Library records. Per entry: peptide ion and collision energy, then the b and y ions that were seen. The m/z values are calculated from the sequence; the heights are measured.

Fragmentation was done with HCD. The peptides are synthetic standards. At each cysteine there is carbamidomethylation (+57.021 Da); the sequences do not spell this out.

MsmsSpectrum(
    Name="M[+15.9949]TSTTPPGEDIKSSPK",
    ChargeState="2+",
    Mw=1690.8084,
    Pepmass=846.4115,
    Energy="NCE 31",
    mzs=np.array([244.166, 249.090, 331.198, 336.122, 418.230, 437.170, 529.280, 538.218, 546.325, 577.806, 628.330, 659.409, 722.370, 774.436, 960.500, 1057.552, 1154.605, 1255.653, 1356.701, 1443.733]),
    intensities=np.array([565, 3572, 103, 512, 347, 258, 120, 339, 380, 2715, 255, 556, 222, 244, 657, 1766, 10000, 1028, 595, 427]),
    ion=["y(2)", "b(2)", "y(3)", "b(3)", "y(4)", "b(4)", "y(10)++", "b(5)", "y(5)", "y(11)++", "y(12)++", "y(6)", "y(14)++", "y(7)", "y(9)", "y(10)", "y(11)", "y(12)", "y(13)", "y(14)"]
)

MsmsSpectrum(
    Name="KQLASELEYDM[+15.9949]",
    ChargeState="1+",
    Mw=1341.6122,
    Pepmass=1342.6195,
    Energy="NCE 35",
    mzs=np.array([166.053, 257.161, 281.080, 370.245, 441.282, 444.144, 528.314, 573.186, 657.357, 686.270, 770.441, 899.483, 902.345, 1062.547, 1177.573]),
    intensities=np.array([2598, 2798, 4336, 5220, 7451, 4973, 4189, 1042, 9614, 1171, 9644, 10000, 384, 4700, 4875]),
    ion=["y(1)", "b(2)", "y(2)", "b(3)", "b(4)", "y(3)", "b(5)", "y(4)", "b(6)", "y(5)", "b(7)", "b(8)", "y(7)", "b(9)", "b(10)"]
)

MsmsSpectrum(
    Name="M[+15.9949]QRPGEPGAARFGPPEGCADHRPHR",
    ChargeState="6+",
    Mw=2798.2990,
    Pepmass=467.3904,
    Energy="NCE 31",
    mzs=np.array([175.119, 216.605, 234.802, 276.101, 283.169, 350.167, 351.699, 358.163, 369.174, 389.861, 432.202, 435.200, 438.884, 444.731, 457.891, 470.719, 476.890, 490.242, 524.746, 529.255, 553.257, 586.277, 617.778, 644.312, 663.319, 666.305, 686.333, 715.319]),
    intensities=np.array([1877, 120, 375, 488, 122, 147, 10000, 1273, 840, 381, 310, 342, 408, 2644, 7251, 471, 166, 262, 1281, 184, 5425, 369, 1429, 549, 1176, 1583, 2151, 1949]),
    ion=["y(1)", "b(3)++", "y(5)+++", "b(2)", "y(4)++", "y(8)+++", "y(5)++", "b(6)++", "y(9)+++", "b(11)+++", "b(3)", "b(8)++", "b(12)+++", "y(7)++", "b(13)+++", "b(9)++", "y(12)+++", "b(14)+++", "y(8)++", "b(4)", "y(9)++", "b(5)", "y(10)++", "y(17)+++", "y(18)+++", "y(11)++", "b(13)++", "b(6)"]
)

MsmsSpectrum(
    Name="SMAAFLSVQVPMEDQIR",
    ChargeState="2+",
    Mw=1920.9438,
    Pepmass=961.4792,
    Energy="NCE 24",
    mzs=np.array([175.119, 219.080, 288.203, 290.117, 361.154, 416.262, 508.222, 621.307, 660.331, 707.872, 708.339, 781.406, 807.407, 852.443, 888.424, 935.466, 987.493, 1034.534, 1115.551, 1214.620, 1301.652, 1391.670, 1414.736, 1561.804]),
    intensities=np.array([507, 166, 191, 428, 700, 227, 1000, 1365, 214, 67, 620, 219, 620, 63, 10000, 971, 2617, 2289, 3423, 1200, 2397, 191, 764, 237]),
    ion=["y(1)", "b(2)", "y(2)", "b(3)", "b(4)", "y(3)", "b(5)", "b(6)", "y(5)", "y(12)++", "b(7)", "y(13)++", "b(8)", "y(15)++", "y(7)", "b(9)", "y(8)", "b(10)", "y(9)", "y(10)", "y(11)", "b(13)", "y(12)", "y(13)"]
)